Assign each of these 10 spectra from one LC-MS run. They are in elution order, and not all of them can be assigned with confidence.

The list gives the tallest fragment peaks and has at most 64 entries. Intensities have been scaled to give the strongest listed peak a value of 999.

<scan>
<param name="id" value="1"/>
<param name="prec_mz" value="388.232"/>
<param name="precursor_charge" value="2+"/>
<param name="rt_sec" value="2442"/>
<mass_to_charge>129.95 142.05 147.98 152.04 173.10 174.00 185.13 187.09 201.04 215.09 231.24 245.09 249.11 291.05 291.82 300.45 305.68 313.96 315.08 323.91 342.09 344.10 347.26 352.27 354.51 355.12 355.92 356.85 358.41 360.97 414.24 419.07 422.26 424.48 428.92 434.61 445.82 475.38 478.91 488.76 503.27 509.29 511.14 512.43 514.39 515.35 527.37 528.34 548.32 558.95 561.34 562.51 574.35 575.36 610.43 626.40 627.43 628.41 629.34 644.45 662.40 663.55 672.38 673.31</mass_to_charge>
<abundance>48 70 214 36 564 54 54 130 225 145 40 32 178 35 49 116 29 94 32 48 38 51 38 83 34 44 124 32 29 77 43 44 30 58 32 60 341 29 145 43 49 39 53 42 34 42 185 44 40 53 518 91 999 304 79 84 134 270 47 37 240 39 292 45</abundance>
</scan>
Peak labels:
* 147.98 = y1 +E
* 249.11 = y2 +T
* 561.34 = y5 +KAI
* 662.40 = y6 +T
* 215.09 = b2 +LT
* 414.24 = b4 +KA
* 527.37 = b5 +I
* 628.41 = b6 +T
* 644.45 = y6-H2O
* 509.29 = b5-H2O
* 610.43 = b6-H2O
* 187.09 = a2
* 528.34 = b5 isotope
* 562.51 = y5 isotope
* 629.34 = b6 isotope
* 663.55 = y6 isotope
Peptide candidates: {"LTKAITE": "very likely"}
Calculated monoisotopic mass: 774.4487 Da | Explained intensity: 31% | Cleavages seen: 5 of 6 | Measured neutral mass: 774.449 Da | Order not fixed by the main ion series: K3-A4

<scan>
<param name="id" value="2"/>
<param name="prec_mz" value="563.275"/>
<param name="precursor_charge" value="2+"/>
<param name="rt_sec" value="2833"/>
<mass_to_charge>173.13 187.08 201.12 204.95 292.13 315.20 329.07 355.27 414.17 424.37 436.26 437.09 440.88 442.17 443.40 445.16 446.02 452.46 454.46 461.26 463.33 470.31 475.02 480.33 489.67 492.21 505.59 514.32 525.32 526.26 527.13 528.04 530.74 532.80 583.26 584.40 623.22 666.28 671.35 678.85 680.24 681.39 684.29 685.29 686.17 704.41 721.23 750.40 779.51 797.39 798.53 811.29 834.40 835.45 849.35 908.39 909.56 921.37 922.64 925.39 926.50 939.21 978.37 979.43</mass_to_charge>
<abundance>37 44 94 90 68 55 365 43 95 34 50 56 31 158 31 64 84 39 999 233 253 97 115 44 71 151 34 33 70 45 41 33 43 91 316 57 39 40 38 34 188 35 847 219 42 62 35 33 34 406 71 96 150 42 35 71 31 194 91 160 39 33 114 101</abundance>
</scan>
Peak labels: -
Peptide candidates: unknown
Measured neutral mass: 1124.535 Da

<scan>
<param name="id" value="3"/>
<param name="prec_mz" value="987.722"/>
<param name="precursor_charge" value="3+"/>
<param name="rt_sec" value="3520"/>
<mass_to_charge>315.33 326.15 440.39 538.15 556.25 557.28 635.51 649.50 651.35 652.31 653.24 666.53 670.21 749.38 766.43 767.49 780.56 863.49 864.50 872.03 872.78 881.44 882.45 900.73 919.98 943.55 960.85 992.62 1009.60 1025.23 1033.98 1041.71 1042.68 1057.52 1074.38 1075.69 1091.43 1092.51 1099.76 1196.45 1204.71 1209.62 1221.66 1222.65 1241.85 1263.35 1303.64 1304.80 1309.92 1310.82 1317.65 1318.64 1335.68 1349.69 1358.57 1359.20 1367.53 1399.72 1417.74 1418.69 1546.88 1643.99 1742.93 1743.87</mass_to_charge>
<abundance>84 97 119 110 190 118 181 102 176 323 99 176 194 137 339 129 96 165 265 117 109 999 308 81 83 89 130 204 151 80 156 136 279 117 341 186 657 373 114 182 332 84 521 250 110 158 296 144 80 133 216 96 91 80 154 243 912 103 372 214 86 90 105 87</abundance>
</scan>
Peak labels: -
Peptide candidates: no confident match
Measured neutral mass: 2960.144 Da

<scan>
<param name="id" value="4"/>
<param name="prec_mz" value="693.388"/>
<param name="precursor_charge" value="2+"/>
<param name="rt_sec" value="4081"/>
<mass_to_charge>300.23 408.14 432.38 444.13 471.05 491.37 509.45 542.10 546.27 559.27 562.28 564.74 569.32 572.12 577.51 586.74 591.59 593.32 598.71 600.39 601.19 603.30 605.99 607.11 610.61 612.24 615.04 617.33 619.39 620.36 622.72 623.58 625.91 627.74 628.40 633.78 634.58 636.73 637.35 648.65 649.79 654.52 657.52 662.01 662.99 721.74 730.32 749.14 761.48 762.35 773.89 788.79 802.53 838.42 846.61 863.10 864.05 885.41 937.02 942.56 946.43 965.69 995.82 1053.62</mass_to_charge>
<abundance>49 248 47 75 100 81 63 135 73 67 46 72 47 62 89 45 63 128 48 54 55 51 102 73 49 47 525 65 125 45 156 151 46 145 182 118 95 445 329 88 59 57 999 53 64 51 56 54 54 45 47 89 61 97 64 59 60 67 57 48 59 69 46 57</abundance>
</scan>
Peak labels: -
Peptide candidates: no confident match
Measured neutral mass: 1384.761 Da

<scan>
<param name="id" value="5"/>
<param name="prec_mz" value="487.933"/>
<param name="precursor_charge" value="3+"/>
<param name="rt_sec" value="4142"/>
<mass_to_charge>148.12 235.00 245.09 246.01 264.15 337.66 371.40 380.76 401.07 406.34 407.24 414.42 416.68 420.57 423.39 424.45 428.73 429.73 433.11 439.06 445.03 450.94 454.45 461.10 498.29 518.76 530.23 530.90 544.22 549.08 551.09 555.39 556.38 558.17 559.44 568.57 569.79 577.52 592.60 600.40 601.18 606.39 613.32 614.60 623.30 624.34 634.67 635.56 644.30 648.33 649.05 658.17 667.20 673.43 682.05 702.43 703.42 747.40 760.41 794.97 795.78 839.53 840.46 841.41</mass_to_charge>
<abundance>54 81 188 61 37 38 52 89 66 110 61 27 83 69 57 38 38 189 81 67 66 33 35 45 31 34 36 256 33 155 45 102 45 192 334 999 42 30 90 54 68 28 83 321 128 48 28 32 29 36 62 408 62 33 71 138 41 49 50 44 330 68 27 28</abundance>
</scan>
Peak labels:
* 148.12 = y1 +E
* 235.00 = y2 +S
* 623.30 = y5 +KFL
* 760.41 = y6 +H
* 380.76 = y6^2
* 454.45 = y7^2 +F
* 416.68 = y10^3 +RIA
* 682.05 = y11^2 +D
* 555.39 = b5
* 702.43 = b6 +F
* 839.53 = b7 +H
* 558.17 = b9^2 +KF
* 614.60 = b10^2 +L
* 658.17 = b11^2 +S
* 549.08 = b9-H2O^2
* 556.38 = b5 isotope
* 703.42 = b6 isotope
* 840.46 = b7 isotope
Peptide candidates: {"VDRIAFHKFLSE": "near certain"}
Calculated monoisotopic mass: 1460.7776 Da | Explained intensity: 33% | Cleavages seen: 8 of 11 | Measured neutral mass: 1460.777 Da | Order not fixed by the main ion series: R3-A5, K8-F9

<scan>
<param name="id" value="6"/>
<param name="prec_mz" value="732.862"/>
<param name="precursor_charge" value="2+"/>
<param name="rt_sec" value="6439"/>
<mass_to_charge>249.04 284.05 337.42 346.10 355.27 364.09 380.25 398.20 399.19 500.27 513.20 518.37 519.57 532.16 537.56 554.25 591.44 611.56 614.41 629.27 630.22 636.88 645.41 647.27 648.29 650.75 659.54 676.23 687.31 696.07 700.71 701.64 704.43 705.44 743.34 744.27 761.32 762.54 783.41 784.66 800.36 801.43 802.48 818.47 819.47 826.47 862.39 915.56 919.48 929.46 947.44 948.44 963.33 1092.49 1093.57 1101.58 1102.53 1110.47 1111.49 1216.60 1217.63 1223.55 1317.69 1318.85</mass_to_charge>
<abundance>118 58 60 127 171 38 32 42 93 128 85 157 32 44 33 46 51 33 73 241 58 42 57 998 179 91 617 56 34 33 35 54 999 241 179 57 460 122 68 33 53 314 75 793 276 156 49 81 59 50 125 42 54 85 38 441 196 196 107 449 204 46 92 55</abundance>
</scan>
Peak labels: -
Peptide candidates: no reliable match
Measured neutral mass: 1463.709 Da

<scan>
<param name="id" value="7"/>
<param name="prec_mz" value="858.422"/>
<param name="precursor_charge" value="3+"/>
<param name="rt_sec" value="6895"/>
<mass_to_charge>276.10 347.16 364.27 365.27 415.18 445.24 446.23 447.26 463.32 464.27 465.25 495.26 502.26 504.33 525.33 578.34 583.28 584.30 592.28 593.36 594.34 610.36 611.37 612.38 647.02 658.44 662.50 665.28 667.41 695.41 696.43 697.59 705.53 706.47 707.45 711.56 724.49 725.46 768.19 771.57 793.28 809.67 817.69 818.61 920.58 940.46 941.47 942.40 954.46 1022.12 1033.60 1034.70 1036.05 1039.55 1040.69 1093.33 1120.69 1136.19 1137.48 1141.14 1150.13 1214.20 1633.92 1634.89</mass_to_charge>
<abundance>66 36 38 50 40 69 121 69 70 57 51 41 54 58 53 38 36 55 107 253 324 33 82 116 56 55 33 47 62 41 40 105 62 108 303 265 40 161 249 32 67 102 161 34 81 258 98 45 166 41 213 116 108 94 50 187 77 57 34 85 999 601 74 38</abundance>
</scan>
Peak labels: -
Peptide candidates: unknown
Measured neutral mass: 2572.244 Da

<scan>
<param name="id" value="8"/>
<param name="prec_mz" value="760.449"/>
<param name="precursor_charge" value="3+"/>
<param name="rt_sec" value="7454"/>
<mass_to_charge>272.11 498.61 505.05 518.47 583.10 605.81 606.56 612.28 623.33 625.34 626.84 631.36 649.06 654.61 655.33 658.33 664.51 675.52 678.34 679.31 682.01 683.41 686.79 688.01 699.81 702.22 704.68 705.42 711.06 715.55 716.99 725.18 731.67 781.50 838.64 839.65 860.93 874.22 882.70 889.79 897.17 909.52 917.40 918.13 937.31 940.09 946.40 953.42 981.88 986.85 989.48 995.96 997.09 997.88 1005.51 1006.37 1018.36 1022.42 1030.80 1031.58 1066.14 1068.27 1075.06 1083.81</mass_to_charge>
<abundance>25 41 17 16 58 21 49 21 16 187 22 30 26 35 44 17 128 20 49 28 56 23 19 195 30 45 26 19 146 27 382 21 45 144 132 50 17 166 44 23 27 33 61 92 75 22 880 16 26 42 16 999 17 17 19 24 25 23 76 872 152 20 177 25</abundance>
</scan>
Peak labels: -
Peptide candidates: unassigned
Measured neutral mass: 2278.325 Da

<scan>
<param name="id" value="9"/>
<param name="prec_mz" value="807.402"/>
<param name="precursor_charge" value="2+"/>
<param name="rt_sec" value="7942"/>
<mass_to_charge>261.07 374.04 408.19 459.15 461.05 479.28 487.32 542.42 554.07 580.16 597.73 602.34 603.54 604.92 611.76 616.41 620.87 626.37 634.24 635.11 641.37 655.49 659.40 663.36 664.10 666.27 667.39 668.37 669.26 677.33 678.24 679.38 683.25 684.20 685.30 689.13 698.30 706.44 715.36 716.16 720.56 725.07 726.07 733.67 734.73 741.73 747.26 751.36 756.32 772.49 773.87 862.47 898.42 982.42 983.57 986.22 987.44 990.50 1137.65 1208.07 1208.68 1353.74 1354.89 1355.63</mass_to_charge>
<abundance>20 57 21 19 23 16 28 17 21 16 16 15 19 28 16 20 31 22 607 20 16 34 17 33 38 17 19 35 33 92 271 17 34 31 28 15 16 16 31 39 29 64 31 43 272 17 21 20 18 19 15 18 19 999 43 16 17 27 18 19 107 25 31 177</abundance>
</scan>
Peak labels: -
Peptide candidates: not identified
Measured neutral mass: 1612.789 Da

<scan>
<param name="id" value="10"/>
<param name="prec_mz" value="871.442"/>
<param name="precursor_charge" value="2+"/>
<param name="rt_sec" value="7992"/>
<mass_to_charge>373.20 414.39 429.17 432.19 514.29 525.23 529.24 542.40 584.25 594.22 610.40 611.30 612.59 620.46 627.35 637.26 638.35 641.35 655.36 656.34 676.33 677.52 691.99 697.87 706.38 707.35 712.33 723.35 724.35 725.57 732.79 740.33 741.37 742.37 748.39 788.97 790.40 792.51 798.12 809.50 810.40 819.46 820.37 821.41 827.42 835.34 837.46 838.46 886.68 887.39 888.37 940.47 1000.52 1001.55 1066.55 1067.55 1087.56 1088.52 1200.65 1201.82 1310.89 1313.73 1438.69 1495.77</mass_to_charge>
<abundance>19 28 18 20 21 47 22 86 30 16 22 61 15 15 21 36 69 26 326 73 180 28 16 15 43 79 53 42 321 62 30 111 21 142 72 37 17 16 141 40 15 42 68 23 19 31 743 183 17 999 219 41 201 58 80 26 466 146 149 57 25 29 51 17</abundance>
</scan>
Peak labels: -
Peptide candidates: no reliable match
Measured neutral mass: 1740.869 Da

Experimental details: Derived from Schizosaccharomyces pombe OY26. Proteolysis was carried out with Glu-C. Measured on LTQ Orbitrap Elite (CID). Fragment masses are of low resolution, good to about 0.5 m/z.